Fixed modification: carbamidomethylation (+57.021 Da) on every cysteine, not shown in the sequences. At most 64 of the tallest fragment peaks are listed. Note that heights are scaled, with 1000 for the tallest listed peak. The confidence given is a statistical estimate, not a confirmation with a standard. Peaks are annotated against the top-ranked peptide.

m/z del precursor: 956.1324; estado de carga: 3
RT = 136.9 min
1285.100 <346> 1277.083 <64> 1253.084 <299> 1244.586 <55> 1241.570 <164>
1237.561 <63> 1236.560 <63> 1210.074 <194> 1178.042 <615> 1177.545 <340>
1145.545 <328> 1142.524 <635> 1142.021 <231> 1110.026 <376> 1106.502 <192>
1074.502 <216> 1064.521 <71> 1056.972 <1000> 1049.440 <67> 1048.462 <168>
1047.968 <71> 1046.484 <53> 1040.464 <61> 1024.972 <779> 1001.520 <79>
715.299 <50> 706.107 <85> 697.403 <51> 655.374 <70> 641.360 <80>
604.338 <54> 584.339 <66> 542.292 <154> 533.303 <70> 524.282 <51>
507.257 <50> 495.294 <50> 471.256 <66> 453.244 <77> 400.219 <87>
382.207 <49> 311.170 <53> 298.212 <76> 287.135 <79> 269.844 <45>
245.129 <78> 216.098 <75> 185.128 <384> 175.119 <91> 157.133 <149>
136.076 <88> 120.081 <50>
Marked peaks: {"immonium F": 120.081, "immonium Y": 136.076, "a2": 157.133, "y1": 175.119, "b2": 185.128, "internal SQ": 216.098, "internal PF": 245.129, "internal SQA": 287.135, "b3": 298.212, "internal AISQ": 400.219, "b5-H2O": 495.294, "y5": 533.303, "b6": 584.339, "y6": 604.338, "b7": 655.374, "y19-CH4SO 2+": 1024.972, "y19-H2O 2+": 1047.968, "y19-NH3 2+": 1048.462, "y19 2+": 1056.972, "y10": 1064.521, "y20-CH4SO 2+": 1074.502, "y20 2+": 1106.502, "y21-CH4SO 2+": 1110.026, "y21 2+": 1142.021, "y22-CH4SO 2+": 1145.545, "y22 2+": 1177.545, "y22 2+ isotope": 1178.042, "y23 2+": 1241.570, "y24-CH4SO 2+": 1253.084, "y24 2+": 1285.100}
Rank 1: LAISQAAVPFIYGNYGDQNAM[Oxidation]ASGITR + a sodium ion in place of a proton (+21.982 Da) (site open) (very low, 35%) or LAISQAAVPFIYGNYGDQNAM[Oxidation]ASGLTR, carrying a sodium ion in place of a proton (+21.982 Da) at an undetermined site (very low, 5%)

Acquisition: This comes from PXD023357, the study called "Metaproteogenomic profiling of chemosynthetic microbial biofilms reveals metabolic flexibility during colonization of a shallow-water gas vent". The sample: organism: microbial mat metagenome (Epsilon- and Gammaproteobacteria); material: filamentous microbial biofilm; setting: shallow-water marine gas vent, about 3 m depth; extract: total protein, Laemmli buffer and urea, in-gel trypsin digest; method: label-free nanoLC-MS/MS, C18, Q Exactive HF, data-dependent acquisition. Peptides were generated by digestion with trypsin.